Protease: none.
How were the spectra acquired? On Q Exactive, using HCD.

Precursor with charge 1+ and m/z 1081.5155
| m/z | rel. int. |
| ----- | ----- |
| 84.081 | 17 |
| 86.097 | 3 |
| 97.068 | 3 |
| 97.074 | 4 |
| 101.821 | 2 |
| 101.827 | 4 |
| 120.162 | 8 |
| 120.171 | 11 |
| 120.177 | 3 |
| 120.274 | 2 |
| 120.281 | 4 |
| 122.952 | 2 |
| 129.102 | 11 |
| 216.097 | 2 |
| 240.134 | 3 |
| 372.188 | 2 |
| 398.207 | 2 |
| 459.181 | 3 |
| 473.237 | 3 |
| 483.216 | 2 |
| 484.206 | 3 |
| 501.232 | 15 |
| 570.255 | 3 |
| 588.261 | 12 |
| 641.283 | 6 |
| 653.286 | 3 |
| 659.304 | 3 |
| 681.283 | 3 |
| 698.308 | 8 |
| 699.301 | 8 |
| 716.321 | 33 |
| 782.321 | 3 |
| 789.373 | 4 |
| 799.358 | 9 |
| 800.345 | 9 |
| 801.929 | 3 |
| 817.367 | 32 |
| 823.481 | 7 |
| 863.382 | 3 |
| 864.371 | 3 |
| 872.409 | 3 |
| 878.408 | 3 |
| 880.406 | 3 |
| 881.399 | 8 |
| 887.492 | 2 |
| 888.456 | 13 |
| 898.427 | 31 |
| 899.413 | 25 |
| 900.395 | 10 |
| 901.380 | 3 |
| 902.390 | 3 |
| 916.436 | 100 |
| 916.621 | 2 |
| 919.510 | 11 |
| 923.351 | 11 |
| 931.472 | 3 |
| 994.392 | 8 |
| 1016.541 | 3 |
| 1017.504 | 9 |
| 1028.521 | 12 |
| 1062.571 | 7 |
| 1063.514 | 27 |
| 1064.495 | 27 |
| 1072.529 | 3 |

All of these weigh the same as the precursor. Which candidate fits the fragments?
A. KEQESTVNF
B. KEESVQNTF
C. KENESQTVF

It is C, KENESQTVF. Match counts for b and y ions: 1 for A, 1 for B and 6 for C.

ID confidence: 99%
Fragment matches:
mz,ion
916.436,b8
716.321,b6
817.367,b7
898.427,b8-H2O
1063.514,precursor-H2O
1064.495,precursor-NH3
899.413,b8-NH3
84.081,imm(K-NH3)
501.232,b4
588.261,b5
799.358,b7-H2O
800.345,b7-NH3
698.308,b6-H2O
699.301,b6-NH3
789.373,a7
484.206,b4-NH3
570.255,b5-H2O
473.237,a4
459.181,int(NESQ)
483.216,b4-H2O
372.188,b3
216.097,int(SQ)